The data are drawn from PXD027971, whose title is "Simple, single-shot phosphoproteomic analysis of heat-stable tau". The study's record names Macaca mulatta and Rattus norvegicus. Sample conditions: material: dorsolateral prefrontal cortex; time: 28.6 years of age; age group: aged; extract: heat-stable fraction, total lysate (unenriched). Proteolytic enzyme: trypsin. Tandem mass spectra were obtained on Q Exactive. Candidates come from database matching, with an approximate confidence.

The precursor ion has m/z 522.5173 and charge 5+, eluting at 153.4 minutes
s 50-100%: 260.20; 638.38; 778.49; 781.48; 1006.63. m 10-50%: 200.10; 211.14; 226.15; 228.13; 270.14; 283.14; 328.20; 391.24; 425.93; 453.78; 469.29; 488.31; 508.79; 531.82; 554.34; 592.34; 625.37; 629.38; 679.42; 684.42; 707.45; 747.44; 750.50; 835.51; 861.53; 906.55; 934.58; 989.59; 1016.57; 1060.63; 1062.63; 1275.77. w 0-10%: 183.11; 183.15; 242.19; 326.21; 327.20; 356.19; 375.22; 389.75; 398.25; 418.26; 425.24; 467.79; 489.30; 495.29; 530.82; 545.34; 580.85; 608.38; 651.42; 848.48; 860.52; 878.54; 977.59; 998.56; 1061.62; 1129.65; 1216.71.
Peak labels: 183.15 is internal-PL-CO; 200.10 is internal-QA; 211.14 is internal-PL; 226.15 is internal-PK; 228.13 is b3; 242.19 is y2-H2O; 260.20 is y2; 270.14 is internal-PAT; 327.20 is internal-TPK; 328.20 is a5; 356.19 is b5; 375.22 is y3; 391.24 is y7^2; 418.26 is b9^2; 425.24 is internal-PVLD; 425.93 is y12^3; 467.79 is b10^2; 488.31 is y4; 495.29 is internal-PATPK; 531.82 is b11^2; 545.34 is y10-H2O^2; 554.34 is y10^2; 580.85 is y11-H2O^2; 592.34 is internal-PATPKP; 625.37 is b7; 629.38 is y12-H2O^2; 638.38 is y12^2; 684.42 is y6; 781.48 is y7; 835.51 is b9; 934.58 is b10; 989.59 is y9-NH3; 1006.63 is y9; 1062.63 is b11; 1216.71 is b13-H2O; 1275.77 is y12
What it could be:
* GVAGALRPLVQATVPATPKPPVLDLK - secure, 99%
Chemical formula: C120H206N32O32 | Calculated monoisotopic mass: 2607.5476 Da | Precursor error: +1.0 ppm | Share of listed intensity explained: 65% | Precursor neutral mass: 2607.550 Da